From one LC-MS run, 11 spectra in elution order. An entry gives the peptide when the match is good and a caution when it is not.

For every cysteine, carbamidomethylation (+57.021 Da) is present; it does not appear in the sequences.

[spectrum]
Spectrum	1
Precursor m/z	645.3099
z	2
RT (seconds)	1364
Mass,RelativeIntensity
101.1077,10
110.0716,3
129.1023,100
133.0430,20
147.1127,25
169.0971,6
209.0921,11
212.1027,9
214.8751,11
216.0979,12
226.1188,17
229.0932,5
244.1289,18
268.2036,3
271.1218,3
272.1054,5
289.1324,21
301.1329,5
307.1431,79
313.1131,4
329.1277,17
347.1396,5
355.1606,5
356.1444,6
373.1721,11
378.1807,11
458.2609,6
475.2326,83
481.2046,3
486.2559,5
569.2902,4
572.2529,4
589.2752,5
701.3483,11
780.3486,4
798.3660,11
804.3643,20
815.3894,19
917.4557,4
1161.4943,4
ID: KDELTNNPACK [confident]
Annotated peaks: a1 at 101.1077; y1-H2O at 129.1023; imm. C(cam) at 133.0430; y1 at 147.1127; internal-PA at 169.0971; internal-NP at 212.1027; internal-TN at 216.0979; b2-H2O at 226.1188; internal-NN at 229.0932; b2 at 244.1289; y2-H2O at 289.1324; y2 at 307.1431; internal-PAC at 329.1277; b3-H2O at 355.1606; b3-NH3 at 356.1444; b3 at 373.1721; y3 at 378.1807; a4 at 458.2609; y4 at 475.2326; b4 at 486.2559; b5-H2O at 569.2902; b10^2+ at 572.2529; y5 at 589.2752; b6 at 701.3483; b7-NH3 at 798.3660; y7 at 804.3643; b7 at 815.3894; y8 at 917.4557

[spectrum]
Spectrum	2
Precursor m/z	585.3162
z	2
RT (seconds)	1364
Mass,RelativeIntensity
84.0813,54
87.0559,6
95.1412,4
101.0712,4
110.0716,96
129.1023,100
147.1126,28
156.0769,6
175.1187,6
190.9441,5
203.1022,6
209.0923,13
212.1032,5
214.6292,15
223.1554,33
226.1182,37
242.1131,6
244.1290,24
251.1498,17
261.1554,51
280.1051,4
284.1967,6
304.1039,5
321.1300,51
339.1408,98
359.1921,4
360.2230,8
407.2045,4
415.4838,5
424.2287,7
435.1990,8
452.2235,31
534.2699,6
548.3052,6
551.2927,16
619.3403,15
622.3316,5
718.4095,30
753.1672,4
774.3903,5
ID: SNHIVASTVNK [confident]
Annotated peaks: imm. K-NH3 at 84.0813; imm. N at 87.0559; imm. H at 110.0716; y1-H2O at 129.1023; y1 at 147.1126; internal-HI-CO at 223.1554; y2-NH3 at 244.1290; internal-HI at 251.1498; y2 at 261.1554; internal-IVA at 284.1967; b3-H2O at 321.1300; b3 at 339.1408; internal-VAST at 359.1921; y3 at 360.2230; a4 at 424.2287; b4-NH3 at 435.1990; b4 at 452.2235; b5-NH3 at 534.2699; y5 at 548.3052; b5 at 551.2927; y6 at 619.3403; b6 at 622.3316; y7 at 718.4095

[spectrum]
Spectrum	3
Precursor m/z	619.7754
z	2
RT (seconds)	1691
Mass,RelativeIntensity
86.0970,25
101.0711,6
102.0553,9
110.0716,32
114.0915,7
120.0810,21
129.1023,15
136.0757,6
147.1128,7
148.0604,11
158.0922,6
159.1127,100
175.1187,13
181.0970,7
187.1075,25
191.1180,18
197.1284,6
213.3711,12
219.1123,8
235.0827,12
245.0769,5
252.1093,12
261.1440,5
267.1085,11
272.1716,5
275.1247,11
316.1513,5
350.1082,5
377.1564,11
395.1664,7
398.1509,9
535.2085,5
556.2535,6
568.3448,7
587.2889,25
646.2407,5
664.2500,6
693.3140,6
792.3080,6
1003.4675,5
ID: SVEMHHEQLE [doubtful]
Annotated peaks: imm. L/I at 86.0970; imm. Q at 101.0711; imm. E at 102.0553; imm. H at 110.0716; y1 at 148.0604; a2 at 159.1127; b2 at 187.1075; y2 at 261.1440; internal-HE at 267.1085; internal-HH at 275.1247; b3 at 316.1513; internal-HEQ-H2O at 377.1564; internal-HEQ at 395.1664; internal-EMH at 398.1509; internal-EMHH at 535.2085

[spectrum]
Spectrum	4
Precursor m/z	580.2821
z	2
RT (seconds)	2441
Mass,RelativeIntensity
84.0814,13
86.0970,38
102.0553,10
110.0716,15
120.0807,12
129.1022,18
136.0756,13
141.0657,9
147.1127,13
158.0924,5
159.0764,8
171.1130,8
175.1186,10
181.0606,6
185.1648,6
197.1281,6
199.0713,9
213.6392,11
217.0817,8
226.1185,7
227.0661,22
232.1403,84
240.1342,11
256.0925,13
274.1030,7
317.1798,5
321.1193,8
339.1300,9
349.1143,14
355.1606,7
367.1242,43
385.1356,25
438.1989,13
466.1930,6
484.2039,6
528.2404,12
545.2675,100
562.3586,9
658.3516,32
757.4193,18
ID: EDGTVIPTDGR [confident]
Annotated peaks: imm. L/I at 86.0970; a1 at 102.0553; internal-GT-H2O at 141.0657; y1-NH3 at 158.0924; internal-GT at 159.0764; y1 at 175.1186; a2 at 217.0817; b2-H2O at 227.0661; y2 at 232.1403; a3 at 274.1030; b4-H2O at 385.1356; b5-H2O at 484.2039; y5-NH3 at 528.2404; y5 at 545.2675; y6 at 658.3516; y7 at 757.4193

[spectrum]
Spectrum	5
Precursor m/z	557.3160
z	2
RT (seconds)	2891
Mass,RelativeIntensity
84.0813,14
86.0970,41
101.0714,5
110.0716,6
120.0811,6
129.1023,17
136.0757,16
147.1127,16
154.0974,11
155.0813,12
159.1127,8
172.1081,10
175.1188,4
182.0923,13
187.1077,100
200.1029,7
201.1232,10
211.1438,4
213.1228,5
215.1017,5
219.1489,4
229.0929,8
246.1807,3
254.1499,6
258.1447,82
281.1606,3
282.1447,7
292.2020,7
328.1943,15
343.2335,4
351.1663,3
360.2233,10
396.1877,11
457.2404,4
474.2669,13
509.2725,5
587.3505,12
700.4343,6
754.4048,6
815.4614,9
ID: QAVDIINGGVK [confident]
Annotated peaks: imm. K-NH3 at 84.0813; imm. L/I at 86.0970; a1 at 101.0714; y1-H2O at 129.1023; y1 at 147.1127; a2 at 172.1081; b2-H2O at 182.0923; b2 at 200.1029; internal-NGG at 229.0929; y2 at 246.1807; b3-H2O at 281.1606; b3-NH3 at 282.1447; y4 at 360.2233; b4-H2O at 396.1877; y5-NH3 at 457.2404; y5 at 474.2669; b5-H2O at 509.2725; y6 at 587.3505; y7 at 700.4343; b7 at 754.4048; y8 at 815.4614

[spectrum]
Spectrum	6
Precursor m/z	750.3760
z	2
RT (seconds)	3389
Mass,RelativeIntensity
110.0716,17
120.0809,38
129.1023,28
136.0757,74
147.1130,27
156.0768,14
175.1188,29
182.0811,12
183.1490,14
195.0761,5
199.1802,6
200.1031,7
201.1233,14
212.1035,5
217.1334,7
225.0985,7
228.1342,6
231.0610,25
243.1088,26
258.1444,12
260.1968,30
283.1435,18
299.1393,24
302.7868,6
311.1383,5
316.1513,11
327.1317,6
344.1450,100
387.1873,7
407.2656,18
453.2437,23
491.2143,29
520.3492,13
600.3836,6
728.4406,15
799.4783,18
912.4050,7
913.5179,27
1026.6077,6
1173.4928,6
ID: GADDDLNAQAQIIR [fairly confident]
Annotated peaks: y1 at 175.1188; y5 at 600.3836; y6 at 728.4406; y7 at 799.4783; y8 at 913.5179; y9 at 1026.6077

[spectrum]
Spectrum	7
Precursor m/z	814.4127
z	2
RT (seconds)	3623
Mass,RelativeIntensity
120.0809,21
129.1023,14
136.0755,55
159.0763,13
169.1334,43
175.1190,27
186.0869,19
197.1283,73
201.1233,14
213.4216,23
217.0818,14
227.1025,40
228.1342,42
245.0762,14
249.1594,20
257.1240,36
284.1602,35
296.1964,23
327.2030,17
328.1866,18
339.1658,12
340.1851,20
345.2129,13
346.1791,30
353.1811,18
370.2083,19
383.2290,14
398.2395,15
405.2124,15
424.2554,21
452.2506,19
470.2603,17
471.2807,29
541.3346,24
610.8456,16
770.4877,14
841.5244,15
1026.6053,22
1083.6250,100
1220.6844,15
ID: DEYHGGQALQQLIR [confident]
Annotated peaks: imm. Y at 136.0755; y1 at 175.1190; a2 at 217.0818; b2 at 245.0762; internal-GQA at 257.1240; internal-LQQ at 370.2083; y11^2+ at 610.8456; y6 at 770.4877; y7 at 841.5244; y9 at 1026.6053; y10 at 1083.6250; y11 at 1220.6844

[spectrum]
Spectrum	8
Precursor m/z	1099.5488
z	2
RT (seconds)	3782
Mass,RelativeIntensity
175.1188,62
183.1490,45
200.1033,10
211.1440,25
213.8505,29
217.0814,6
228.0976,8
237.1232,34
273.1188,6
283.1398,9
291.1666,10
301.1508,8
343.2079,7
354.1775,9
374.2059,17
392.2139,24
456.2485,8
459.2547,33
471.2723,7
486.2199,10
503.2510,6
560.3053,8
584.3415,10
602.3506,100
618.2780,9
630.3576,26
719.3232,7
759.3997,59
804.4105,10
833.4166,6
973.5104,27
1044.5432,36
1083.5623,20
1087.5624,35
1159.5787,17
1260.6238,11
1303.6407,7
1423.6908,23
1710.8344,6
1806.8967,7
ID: TYKPIYEDTPSVSDPLTGSK [fairly confident]
Annotated peaks: a2 at 237.1232; y3 at 291.1666; y4-H2O at 374.2059; y4 at 392.2139; internal-PLTGS at 456.2485; internal-PSVSD at 486.2199; internal-PIYE at 503.2510; y6-H2O at 584.3415; y6 at 602.3506; internal-PIYED at 618.2780; internal-PIYEDT at 719.3232; y8 at 804.4105; y11 at 1087.5624; y13 at 1303.6407; b16 at 1806.8967

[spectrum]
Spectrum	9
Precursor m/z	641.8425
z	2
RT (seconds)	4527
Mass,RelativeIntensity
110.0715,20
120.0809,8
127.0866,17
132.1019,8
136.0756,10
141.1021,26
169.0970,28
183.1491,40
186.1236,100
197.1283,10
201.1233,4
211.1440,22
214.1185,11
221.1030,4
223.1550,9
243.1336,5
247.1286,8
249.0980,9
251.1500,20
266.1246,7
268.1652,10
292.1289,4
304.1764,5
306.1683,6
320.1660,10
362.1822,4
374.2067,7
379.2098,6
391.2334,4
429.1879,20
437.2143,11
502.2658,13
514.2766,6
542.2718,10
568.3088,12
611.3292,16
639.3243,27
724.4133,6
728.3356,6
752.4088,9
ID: NVPLYQHLADL [tentative]
Annotated peaks: imm. H at 110.0715; y1 at 132.1019; imm. Y at 136.0756; a2 at 186.1236; b2 at 214.1185; y2 at 247.1286; internal-PLY at 374.2067; internal-QHL at 379.2098; internal-YQH at 429.1879; internal-HLAD at 437.2143; internal-PLYQ at 502.2658; internal-LYQH at 542.2718; y5 at 568.3088; internal-PLYQH at 639.3243; internal-PLYQHL at 752.4088

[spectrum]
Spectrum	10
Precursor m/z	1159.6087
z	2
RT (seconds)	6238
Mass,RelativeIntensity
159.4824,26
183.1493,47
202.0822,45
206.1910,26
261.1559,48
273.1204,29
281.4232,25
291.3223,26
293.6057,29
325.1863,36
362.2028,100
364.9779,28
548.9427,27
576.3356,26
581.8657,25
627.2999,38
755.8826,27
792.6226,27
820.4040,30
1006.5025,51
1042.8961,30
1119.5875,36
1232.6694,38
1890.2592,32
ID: ALNSATEATNLILSVDETITNK [fairly confident]
Annotated peaks: y2 at 261.1559; internal-NSA at 273.1204; y3 at 362.2028; y5 at 576.3356; y7 at 820.4040; y9 at 1006.5025; y10 at 1119.5875; y11 at 1232.6694

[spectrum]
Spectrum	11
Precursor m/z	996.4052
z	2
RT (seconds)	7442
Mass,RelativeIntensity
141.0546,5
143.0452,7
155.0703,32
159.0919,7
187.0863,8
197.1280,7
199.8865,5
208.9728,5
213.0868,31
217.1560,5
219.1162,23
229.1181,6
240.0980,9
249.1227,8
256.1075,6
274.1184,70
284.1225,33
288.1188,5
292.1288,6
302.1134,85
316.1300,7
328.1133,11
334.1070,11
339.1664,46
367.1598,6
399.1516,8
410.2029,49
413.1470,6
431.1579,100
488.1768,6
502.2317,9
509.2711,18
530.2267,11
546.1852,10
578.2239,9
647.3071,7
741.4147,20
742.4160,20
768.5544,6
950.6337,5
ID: DWEFFTGESMDPDAM[Oxidation]VV [leaning]
Annotated peaks: imm. W at 159.0919; y2 at 217.1560; a2 at 274.1184; internal-PDA at 284.1225; internal-TGE at 288.1188; b2 at 302.1134; internal-DPD at 328.1133; internal-SMD at 334.1070; internal-DPDA at 399.1516; b3-H2O at 413.1470; b3 at 431.1579; internal-PDAM[Oxidation]V at 530.2267; b4 at 578.2239; y6 at 647.3071

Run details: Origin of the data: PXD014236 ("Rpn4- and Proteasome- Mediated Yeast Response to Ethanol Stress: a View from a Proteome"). Species sampled: Saccharomyces cerevisiae. Baker's yeast strains (wild type, RPN4 deletion, and reduced-proteasome PRE1 promoter mutant) were exposed briefly to ethanol. The proteomes were compared to see how the ubiquitin-proteasome system and Rpn4 shape the ethanol stress response. Sample conditions: medium: YPD. Enzymatic digestion was performed using trypsin. Note that the instrument was Q Exactive HF.